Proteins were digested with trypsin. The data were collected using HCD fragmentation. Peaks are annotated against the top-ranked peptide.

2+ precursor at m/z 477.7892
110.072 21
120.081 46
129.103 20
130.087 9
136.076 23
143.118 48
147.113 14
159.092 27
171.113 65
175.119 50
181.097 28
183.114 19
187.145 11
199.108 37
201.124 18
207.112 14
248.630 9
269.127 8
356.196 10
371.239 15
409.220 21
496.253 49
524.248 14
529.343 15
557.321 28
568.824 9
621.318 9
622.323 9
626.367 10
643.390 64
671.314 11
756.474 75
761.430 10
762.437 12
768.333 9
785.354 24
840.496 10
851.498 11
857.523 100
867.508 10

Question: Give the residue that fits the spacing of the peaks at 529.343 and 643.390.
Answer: Observed difference: 114.047. Matching residue: asparagine (N). Residue mass: 114.043.

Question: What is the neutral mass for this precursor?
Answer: From (m/z − 1.00728) × 2 we get 953.564 Da.

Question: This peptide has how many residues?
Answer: 8 amino acid residues.

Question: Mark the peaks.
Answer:
175.119: y1 +R
529.343: y4 +QLI
643.390: y5 +N
756.474: y6 +L
857.523: y7 +T
199.108: b2 +PT
626.367: y5-NH3
840.496: y7-NH3
181.097: b2-H2O
171.113: a2
356.196: int LNQ

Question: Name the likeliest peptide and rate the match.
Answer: PTLNQLIR (99%)
Probably co-isolated: GLNFDAYR, charge 2, m/z 478.23; its peaks: y3 409.220, y4 524.248, y5 671.314, y6 785.354